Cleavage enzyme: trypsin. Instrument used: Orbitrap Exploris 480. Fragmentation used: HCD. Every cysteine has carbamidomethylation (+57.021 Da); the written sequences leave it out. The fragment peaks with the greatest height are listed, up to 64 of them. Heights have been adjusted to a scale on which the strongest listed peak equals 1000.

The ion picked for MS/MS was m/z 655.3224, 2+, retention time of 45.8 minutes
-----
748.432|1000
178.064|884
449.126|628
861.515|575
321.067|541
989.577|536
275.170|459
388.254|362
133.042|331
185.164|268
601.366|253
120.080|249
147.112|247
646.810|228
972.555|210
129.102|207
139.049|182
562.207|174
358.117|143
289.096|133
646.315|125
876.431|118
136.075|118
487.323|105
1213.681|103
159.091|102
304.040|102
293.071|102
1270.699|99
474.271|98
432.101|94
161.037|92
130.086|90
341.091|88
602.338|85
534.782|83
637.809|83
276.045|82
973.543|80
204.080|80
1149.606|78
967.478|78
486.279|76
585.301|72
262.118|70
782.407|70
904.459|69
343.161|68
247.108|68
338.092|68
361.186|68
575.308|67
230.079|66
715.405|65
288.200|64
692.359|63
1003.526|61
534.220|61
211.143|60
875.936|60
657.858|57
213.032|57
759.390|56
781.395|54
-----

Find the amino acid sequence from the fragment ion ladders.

The neutral mass of the precursor (m/z 655.3224, 2+) is 1308.630 Da.

Start at 19.018 (water plus a proton) and follow the y series from the C-terminus:
y1 147.112: +128.094 = K
y ion 275.170: +128.058 = a gap consistent with Q, or A + G
y ion 388.254: +113.084 = L/I
y ion 487.323: +99.069 = V
y ion 601.366: +114.043 = N
y ion 748.432: +147.066 = F
y ion 861.515: +113.083 = L/I
y ion 989.577: +128.062 = Q
y ion 1149.606: +160.029 = C(+57.02)
Delta mass, final y ion to intact peptide (MH+): 160.03 = C(+57.02)

From the N-terminus, the b series, with one proton (1.007) as its origin:
b2 321.067: +320.060 = perhaps C(+57.02) + C(+57.02)
b3 449.126: +128.059 = Q
b4 562.207: +113.081 = L/I

From these steps alone: CCQLFNVL[128.058 Da]K. L stands for leucine or isoleucine, which have the same mass.

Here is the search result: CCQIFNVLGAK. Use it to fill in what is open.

128.058 = GA (calculated 128.059)
Peptide mass: 1308.632 Da (calculated).

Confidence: confident, 99%
Peaks accounted for:
- 120.080: imm(F)
- 129.102: y1-H2O
- 130.086: y1-NH3
- 133.042: a1
- 147.112: y1
- 262.118: int(FN)
- 275.170: y3
- 289.096: int(CQ)
- 293.071: a2
- 321.067: b2
- 361.186: int(FNV)
- 388.254: y4
- 432.101: b3-NH3
- 449.126: b3
- 474.271: int(IFNV)
- 487.323: y5
- 562.207: b4
- 575.308: y10^2
- 601.366: y6
- 646.315: precursor-H2O^2
- 646.810: precursor-NH3^2
- 748.432: y7
- 861.515: y8
- 972.555: y9-NH3
- 989.577: y9
- 1149.606: y10